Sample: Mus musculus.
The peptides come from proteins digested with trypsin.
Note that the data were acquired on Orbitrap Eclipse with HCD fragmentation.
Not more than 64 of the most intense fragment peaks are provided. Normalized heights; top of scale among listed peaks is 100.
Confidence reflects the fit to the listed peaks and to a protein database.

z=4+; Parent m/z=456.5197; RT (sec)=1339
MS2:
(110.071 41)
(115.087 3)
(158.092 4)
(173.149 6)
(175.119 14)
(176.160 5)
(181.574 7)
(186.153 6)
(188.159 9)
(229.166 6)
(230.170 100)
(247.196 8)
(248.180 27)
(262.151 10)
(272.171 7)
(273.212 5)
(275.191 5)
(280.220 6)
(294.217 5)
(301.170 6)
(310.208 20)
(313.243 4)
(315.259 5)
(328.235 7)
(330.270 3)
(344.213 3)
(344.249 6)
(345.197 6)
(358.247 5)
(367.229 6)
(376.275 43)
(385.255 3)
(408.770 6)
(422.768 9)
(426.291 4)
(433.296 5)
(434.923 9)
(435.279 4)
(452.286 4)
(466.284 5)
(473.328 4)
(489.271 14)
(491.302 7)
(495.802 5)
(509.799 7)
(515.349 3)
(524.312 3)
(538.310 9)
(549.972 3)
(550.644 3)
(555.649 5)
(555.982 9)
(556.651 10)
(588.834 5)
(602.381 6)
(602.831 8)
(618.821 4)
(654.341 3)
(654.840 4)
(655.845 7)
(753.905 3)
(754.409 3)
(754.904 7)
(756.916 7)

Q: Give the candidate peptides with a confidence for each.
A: [TMT6plex]-K[TMT6plex]QESSGESRK[TMT6plex] (0.99)

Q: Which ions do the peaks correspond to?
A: 376.275 y(1); 310.208 y(3)(2+); 618.821 y(9)(2+); 294.217 b(1)(2+); 358.247 b(2)(2+); 422.768 b(3)(2+); 466.284 b(4)(2+); 509.799 b(5)(2+); 538.310 b(6)(2+); 602.831 b(7)(2+); 515.349 y(2)-NH3; 602.381 y(3)-NH3; 230.170 tag ion

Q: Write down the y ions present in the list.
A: y1, y3 and y9.

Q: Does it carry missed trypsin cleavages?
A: 2, located after K1 and R9.